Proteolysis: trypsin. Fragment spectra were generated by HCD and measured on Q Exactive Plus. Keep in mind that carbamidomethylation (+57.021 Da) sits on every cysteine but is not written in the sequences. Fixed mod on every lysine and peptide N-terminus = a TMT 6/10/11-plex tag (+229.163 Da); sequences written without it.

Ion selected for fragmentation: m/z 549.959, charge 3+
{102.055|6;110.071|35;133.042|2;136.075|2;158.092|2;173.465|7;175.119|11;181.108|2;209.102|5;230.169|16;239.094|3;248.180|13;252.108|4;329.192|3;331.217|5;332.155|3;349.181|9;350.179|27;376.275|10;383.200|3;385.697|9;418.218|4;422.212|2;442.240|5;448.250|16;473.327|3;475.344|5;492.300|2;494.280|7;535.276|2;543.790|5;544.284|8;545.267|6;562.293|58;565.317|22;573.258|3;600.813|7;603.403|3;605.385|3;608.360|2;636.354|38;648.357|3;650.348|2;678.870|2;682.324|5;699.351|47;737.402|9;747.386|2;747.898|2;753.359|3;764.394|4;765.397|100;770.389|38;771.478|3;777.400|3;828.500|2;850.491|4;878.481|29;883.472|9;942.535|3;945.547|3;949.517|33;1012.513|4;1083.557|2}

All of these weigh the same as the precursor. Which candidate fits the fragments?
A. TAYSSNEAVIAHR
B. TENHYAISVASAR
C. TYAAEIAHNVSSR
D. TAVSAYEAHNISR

Option C.

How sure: 99%
Fragment matches: y1 (175.119); y3 (349.181); y4 (448.250); y5 (562.293); y6 (699.351); y6^2 (350.179); y7 (770.389); y7^2 (385.697); y8 (883.472); y8^2 (442.240); y9 (1012.513); y10 (1083.557); b1 (331.217); b2 (494.280); b3 (565.317); b4 (636.354); b5 (765.397); b6 (878.481); b7 (949.517); b8^2 (543.790); b9^2 (600.813); b10^2 (650.348); y1-NH3 (158.092); y3-NH3 (332.155); y5-NH3 (545.267); y6-NH3 (682.324); y7-NH3 (753.359); b5-H2O (747.386); a4 (608.360); a5 (737.402); a6 (850.491); parent-NH3^3 (544.284); internal AH-CO (181.108); internal AH (209.102); internal HN (252.108); internal AHNV (422.212); imm E (102.055); imm H (110.071); imm Y (136.075); whole tag (230.169)